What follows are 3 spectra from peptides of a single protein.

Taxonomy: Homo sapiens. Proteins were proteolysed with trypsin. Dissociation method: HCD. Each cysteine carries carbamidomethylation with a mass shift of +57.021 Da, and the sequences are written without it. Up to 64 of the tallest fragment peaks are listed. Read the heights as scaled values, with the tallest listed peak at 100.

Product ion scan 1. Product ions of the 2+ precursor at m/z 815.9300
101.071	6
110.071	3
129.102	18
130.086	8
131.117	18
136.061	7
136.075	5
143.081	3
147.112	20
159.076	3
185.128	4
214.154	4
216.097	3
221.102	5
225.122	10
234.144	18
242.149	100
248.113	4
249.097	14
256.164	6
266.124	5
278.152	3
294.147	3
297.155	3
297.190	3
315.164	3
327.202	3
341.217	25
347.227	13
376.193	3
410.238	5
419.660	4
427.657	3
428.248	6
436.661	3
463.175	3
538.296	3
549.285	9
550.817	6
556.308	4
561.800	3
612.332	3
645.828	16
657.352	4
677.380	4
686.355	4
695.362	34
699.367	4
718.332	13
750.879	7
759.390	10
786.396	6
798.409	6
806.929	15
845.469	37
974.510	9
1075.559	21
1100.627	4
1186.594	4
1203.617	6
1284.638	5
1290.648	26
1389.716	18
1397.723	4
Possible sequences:
1. LQVSQTEPAKSDLSK 99%
Fragment assignments:
immonium Q: 101.071
y1-H2O: 129.102
y1-NH3: 130.086
y1: 147.112
a2: 214.154
int SQ: 216.097
b2-NH3: 225.122
y2: 234.144
b2: 242.149
int QVS-H2O: 297.155
int PAK: 297.190
int QVS: 315.164
b3: 341.217
y3: 347.227
b4-H2O: 410.238
b4: 428.248
b5-H2O: 538.296
y5: 549.285
b5: 556.308
int PAKSDL: 612.332
y12 2+: 645.828
b6: 657.352
y6: 677.380
y13-H2O 2+: 686.355
y13 2+: 695.362
b13 2+: 699.367
y14-NH3 2+: 750.879
y14 2+: 759.390
b7: 786.396
prec-H2O 2+: 806.929
y8: 845.469
y9: 974.510
y10: 1075.559
y11-NH3: 1186.594
y11: 1203.617
b12: 1284.638
y12: 1290.648
y13: 1389.716
b13: 1397.723

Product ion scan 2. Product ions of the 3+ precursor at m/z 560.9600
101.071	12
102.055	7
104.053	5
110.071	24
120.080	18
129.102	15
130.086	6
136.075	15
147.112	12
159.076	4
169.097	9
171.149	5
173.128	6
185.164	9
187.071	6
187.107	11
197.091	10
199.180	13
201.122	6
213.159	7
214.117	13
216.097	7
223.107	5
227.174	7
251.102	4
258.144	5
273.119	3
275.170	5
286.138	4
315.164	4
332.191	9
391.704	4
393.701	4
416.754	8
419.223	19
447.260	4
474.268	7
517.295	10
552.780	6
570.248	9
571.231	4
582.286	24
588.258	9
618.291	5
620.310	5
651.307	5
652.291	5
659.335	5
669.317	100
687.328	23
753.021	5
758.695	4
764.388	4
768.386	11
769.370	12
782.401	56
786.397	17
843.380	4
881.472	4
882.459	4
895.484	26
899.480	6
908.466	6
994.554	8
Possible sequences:
1. VNTSEGVVLLSYSGQK 99%
Fragment assignments:
immonium Q: 101.071
immonium E: 102.055
y1-H2O: 129.102
y1-NH3: 130.086
immonium Y: 136.075
y1: 147.112
int EG-CO: 159.076
int LS-CO: 173.128
int VL-CO: 185.164
int EG: 187.071
b2-NH3: 197.091
int LL-CO: 199.180
int LS: 201.122
int VL: 213.159
b2: 214.117
int NT: 216.097
int SY-CO: 223.107
int LL: 227.174
int SY: 251.102
y2-NH3: 258.144
int SGQ: 273.119
y2: 275.170
int EGV: 286.138
b3: 315.164
y3: 332.191
y7 2+: 391.704
y4: 419.223
b6-H2O: 570.248
b6-NH3: 571.231
y5: 582.286
b6: 588.258
y6-H2O: 651.307
y6-NH3: 652.291
a7: 659.335
y6: 669.317
b7: 687.328
y7-H2O: 764.388
b8-H2O: 768.386
b8-NH3: 769.370
y7: 782.401
b8: 786.397
b9-H2O: 881.472
b9-NH3: 882.459
y8: 895.484
b9: 899.480
y9: 994.554

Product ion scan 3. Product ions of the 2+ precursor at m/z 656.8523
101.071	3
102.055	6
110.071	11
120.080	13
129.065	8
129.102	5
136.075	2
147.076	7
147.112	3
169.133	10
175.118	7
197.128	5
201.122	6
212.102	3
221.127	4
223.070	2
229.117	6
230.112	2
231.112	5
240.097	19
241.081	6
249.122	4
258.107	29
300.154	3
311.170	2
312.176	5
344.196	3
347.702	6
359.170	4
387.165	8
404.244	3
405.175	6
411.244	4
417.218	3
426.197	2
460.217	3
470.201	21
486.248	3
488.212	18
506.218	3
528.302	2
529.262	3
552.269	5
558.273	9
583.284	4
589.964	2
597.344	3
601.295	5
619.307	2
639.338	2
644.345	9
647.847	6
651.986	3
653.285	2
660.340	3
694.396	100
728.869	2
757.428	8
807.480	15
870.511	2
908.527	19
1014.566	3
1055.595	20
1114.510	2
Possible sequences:
1. EQFTLPSVVHR 99%
Fragment assignments:
immonium Q: 101.071
a1: 102.055
immonium H: 110.071
immonium F: 120.080
y1: 175.118
int FT-CO: 221.127
a2: 230.112
int FT-H2O: 231.112
b2-H2O: 240.097
b2-NH3: 241.081
int FT: 249.122
b2: 258.107
y2: 312.176
y6 2+: 347.702
b3-H2O: 387.165
y7 2+: 404.244
b3: 405.175
y3: 411.244
b4-H2O: 488.212
b4: 506.218
y9 2+: 528.302
y5: 597.344
b5-H2O: 601.295
b5: 619.307
prec-H2O 2+: 647.847
y6: 694.396
y7: 807.480
y8: 908.527
y9: 1055.595

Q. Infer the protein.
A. Msx2-interacting protein (SPEN, Q96T58).